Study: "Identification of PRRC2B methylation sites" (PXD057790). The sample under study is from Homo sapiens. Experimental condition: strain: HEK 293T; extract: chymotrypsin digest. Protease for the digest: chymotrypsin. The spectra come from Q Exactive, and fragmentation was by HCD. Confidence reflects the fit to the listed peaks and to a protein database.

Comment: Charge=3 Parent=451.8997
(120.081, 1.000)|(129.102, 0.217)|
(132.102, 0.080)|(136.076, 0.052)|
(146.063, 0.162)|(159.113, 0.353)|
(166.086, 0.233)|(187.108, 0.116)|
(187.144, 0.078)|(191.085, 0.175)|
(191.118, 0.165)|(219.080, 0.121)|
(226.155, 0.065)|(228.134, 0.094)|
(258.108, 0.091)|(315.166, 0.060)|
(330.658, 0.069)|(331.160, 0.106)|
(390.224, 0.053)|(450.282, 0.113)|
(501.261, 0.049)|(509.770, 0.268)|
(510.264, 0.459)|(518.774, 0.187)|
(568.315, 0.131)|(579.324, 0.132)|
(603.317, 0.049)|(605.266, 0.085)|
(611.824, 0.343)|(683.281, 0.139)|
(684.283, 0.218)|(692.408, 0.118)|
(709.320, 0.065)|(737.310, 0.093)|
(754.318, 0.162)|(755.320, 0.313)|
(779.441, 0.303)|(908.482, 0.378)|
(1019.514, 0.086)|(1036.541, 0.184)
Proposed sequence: MSVQESLERKF
Confidence: very high, 99%
Modifications: none
Theoretical neutral mass: 1352.6758 Da
Mass error: +1.1 ppm
Share of listed intensity explained: 69%
Bonds covered: 9 of 10
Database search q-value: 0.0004
Order taken from the database: R9-K10
Ions assigned:
120.081  immonium F
510.264  y8-NH3++
908.482  y7
159.113  internal SV-CO
611.824  y10++
779.441  y6
509.770  y8-H2O++
166.086  y1
518.774  y8++
1036.541  y8
191.085  a2
579.324  y4
219.080  b2
692.408  y5
187.108  internal SV
450.282  y3
228.134  internal VQ
258.108  internal QE
1019.514  y8-NH3
315.166  internal SVQ
390.224  y6++
603.317  y10-NH3++